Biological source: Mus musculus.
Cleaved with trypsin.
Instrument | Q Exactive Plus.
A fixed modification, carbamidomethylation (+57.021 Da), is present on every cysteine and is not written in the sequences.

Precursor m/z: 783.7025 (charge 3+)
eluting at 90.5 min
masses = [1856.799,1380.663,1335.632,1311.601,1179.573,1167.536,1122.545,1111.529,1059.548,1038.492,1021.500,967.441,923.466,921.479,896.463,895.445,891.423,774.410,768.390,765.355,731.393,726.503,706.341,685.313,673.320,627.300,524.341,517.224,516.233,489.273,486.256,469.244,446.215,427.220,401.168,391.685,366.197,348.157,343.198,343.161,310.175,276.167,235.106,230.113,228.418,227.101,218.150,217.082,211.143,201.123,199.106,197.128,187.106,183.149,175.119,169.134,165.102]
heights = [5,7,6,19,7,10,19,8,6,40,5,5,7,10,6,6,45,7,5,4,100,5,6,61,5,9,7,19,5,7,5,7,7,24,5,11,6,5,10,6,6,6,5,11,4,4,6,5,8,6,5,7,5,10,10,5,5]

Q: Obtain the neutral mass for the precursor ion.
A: That works out to 2348.086 Da: (m/z − 1.00728) × 3.

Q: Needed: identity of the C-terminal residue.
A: Lysine, i.e. K.

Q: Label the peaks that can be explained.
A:
218.150: y2 +AK
731.393: y7
366.197: y7^2
891.423: y8 +C
446.215: y8^2
1038.492: y9 +F
1167.536: y10 +E
217.082: b2 +TD
517.224: b5 +KGD
685.313: b7 +PA
343.161: b7^2
391.685: b8^2 +P
895.445: b9 +I
1111.529: b11 +TD
1311.601: b13 +AE
201.123: y2-NH3
183.149: internal PI-CO
211.143: internal PI
348.157: internal AEF
401.168: internal PSSE
427.220: internal PITD
627.300: internal PITDAE

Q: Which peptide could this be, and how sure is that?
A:
* TDKGDPAPITDAEFCPSSEIAK - 0.99